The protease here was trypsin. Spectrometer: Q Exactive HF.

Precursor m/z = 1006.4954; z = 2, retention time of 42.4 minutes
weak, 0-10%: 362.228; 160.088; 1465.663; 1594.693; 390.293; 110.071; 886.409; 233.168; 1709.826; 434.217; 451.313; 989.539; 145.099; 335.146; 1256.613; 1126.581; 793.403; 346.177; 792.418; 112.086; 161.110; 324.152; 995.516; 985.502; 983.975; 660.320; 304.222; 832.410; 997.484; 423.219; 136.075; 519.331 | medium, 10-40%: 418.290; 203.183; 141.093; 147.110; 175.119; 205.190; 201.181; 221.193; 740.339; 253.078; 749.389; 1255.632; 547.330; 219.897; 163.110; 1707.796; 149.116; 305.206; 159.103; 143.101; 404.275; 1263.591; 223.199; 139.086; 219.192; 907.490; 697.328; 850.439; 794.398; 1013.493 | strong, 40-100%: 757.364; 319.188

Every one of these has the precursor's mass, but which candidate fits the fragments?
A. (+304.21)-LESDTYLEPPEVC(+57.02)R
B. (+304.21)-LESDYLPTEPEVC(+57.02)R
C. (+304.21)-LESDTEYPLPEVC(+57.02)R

Select A ((+304.21)-LESDTYLEPPEVC(+57.02)R).

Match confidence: 99%
Identified fragments:
- y1, 175.119
- y2, 335.146
- y3, 434.217
- y5, 660.320
- y6, 757.364
- y7, 886.409
- y10, 1263.591
- y12, 1465.663
- y13, 1594.693
- b1, 418.290
- b2, 547.330
- b4, 749.389
- b5, 850.439
- b6, 1013.493
- b7, 1126.581
- b8, 1255.632
- y6-NH3, 740.339
- b6-H2O, 995.516
- a1, 390.293
- a2, 519.331
- a6, 985.502
- precursor-H2O^2, 997.484
- internal EPP, 324.152
- internal PPEV, 423.219
- imm. R-NH3, 112.086
- imm. Y, 136.075